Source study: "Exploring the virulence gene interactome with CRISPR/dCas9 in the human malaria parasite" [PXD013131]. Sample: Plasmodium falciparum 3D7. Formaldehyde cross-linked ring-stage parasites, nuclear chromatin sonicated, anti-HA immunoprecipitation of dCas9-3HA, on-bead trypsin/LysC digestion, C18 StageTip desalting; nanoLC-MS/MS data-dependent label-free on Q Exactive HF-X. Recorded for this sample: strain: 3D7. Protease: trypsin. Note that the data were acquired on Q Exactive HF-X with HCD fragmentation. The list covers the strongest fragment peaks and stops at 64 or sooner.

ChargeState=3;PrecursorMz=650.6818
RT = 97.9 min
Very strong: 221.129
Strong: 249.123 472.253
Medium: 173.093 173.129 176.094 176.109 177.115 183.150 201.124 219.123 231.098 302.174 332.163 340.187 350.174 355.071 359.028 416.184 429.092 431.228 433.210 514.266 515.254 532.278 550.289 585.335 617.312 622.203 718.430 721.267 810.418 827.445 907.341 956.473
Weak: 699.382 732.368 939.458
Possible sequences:
1) ATTFLLSFLEQNLPNNK (highly likely)
Formula: C89H140N22O27; Calculated mass: 1949.0258 Da; Intensity explained: 16%; Backbone bonds with an ion: 6 of 16; Protein match: Nucleolar protein 56 (PF3D7_1118500, Q8III3); Observed mass: 1949.024 Da; Order not fixed by the main ion series: A1-T2, T3-L9, P14-K17
Marked peaks:
173.093  b2
472.253  y4
585.335  y5
699.382  y6
810.418  y7-NH3
827.445  y7
939.458  y8-NH3
956.473  y8